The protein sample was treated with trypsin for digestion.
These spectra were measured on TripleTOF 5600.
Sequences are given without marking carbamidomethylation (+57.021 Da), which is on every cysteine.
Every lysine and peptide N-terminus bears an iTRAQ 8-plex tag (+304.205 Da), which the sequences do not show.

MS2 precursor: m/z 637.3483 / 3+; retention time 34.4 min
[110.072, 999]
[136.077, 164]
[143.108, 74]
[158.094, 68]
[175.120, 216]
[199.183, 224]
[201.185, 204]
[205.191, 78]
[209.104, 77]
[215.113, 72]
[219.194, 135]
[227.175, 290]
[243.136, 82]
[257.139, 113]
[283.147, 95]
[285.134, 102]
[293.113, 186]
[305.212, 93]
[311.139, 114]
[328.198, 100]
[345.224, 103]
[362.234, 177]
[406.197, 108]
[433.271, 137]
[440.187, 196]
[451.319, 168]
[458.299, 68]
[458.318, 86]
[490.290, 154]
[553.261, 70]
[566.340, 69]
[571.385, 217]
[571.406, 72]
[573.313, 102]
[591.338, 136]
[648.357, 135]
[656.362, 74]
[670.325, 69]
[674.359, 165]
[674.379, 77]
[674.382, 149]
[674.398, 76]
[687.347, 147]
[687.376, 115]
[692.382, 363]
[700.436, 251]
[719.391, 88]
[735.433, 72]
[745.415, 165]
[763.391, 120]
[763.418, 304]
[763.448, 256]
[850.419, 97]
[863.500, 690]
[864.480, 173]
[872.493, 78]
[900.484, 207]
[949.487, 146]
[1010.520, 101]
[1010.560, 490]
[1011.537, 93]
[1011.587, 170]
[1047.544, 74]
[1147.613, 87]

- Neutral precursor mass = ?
  The expression (m/z − 1.00728) × 3 evaluates to 1909.023 Da.

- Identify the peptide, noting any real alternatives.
  GAGTTAHFYEIILGR
Chance of being right: 0.99
Competing matches: none close

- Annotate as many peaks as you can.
  175.12 = y1, 345.22 = y3, 571.39 = y5, 700.44 = y6, 863.50 = y7, 1010.56 = y8, 1147.61 = y9, 362.23 = b1, 433.27 = b2, 490.29 = b3, 591.34 = b4, 692.38 = b5, 763.42 = b6, 900.48 = b7, 1047.54 = b8, 670.33 = b10 2+, 158.09 = y1-NH3, 215.11 = y2-NH3, 328.20 = y3-NH3, 674.38 = b5-H2O, 745.42 = b6-H2O, 209.10 = int AH, 227.18 = int II, 257.14 = int HF-CO, 285.13 = int HF, 293.11 = int YE, 311.14 = int FY, 406.20 = int YEI, 553.26 = int FYEI, 110.07 = immonium H, 136.08 = immonium Y, 305.21 = cleaved tag

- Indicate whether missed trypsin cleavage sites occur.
  Count: 0.

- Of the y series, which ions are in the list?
  y1, y3, y5, y6, y7, y8 and y9.